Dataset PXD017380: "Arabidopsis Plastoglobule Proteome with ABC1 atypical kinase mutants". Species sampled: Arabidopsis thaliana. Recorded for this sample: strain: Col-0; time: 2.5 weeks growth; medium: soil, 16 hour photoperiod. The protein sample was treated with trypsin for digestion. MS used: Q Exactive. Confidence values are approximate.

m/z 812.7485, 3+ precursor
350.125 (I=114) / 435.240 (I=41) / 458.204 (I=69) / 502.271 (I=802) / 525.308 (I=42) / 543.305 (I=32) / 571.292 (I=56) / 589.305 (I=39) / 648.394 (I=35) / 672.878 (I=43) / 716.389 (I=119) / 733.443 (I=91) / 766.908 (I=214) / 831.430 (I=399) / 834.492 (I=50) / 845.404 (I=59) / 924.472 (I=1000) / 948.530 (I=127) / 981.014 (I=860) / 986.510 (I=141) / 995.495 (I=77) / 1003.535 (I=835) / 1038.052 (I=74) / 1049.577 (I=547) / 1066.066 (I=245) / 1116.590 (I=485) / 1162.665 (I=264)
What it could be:
- GM(ox)TGLLWETSLLDPEEGIRFR 99%
Cleavages seen: 9 of 20 | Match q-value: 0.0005
Assigned peaks: 458.20: b5-18; 502.27: y8^2+; 525.31: b6-64; 571.29: b6-18; 589.31: b6; 648.39: y5; 716.39: y12^2+; 766.91: y13^2+; 831.43: y14^2+; 924.47: y15^2+; 981.01: y16^2+; 986.51: y8-17; 1003.54: y8; 1066.07: y18^2+; 1116.59: y19^2+
Looks chimeric with: FSDLLTNTGIQFLR (2+), giving 733.44: y6; 834.49: y7; 948.53: y8; 1049.58: y9; 1162.67: y10